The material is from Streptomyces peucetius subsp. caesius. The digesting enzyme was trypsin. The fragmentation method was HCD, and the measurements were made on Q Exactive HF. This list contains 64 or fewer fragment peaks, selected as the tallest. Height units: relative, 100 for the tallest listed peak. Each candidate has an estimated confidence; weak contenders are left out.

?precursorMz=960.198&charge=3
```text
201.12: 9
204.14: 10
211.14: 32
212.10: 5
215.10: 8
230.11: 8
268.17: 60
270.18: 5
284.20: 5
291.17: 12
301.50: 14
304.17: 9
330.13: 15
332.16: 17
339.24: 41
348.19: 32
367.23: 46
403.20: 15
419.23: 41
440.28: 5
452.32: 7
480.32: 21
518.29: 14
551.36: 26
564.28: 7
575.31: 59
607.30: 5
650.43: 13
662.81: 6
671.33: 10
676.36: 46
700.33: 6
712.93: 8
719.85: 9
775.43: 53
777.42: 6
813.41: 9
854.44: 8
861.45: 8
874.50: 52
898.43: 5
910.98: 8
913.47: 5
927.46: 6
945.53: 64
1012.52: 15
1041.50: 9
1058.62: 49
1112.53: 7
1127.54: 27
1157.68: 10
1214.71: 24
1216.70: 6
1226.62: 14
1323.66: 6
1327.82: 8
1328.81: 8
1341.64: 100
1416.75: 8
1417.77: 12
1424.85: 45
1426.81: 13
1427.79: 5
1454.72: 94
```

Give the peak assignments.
{"y2": 204.14, "y3": 291.17, "y4": 348.19, "y5": 419.23, "y6": 518.29, "y7": 575.31, "y8": 676.36, "y9": 775.43, "y10": 874.50, "y11": 945.53, "y12": 1058.62, "y13": 1157.68, "y14": 1214.71, "y16": 1424.85, "y16++": 712.93, "b3": 230.11, "b10": 1012.52, "b11": 1127.54, "b11++": 564.28, "b12": 1226.62, "b13": 1341.64, "b13++": 671.33, "b14": 1454.72, "b17++": 861.45, "b18++": 910.98, "b3-H2O": 212.10, "b13-NH3++": 662.81, "VT internal": 201.12, "IP internal": 211.14, "DV internal": 215.10, "PLG internal": 268.17, "LGV internal": 270.18, "VLA internal": 284.20, "DVD internal": 330.13, "PLGV internal": 367.23, "PLGVL internal": 480.32, "PLGVLA internal": 551.36}

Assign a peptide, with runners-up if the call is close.
GATANNLRDVDVDIPLGVLAVVTGVAGSGK (0.99)

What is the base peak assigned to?
m/z 1341.64 corresponds to b13, i.e. the first 13 residues (GATANNLRDVDVD), charge 1+.

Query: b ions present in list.
b3, b10, b11, b12, b13, b14, b17 and b18.

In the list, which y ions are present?
y2, y3, y4, y5, y6, y7, y8, y9, y10, y11, y12, y13, y14 and y16.

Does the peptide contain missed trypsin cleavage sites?
The number of missed sites is 1: after R8.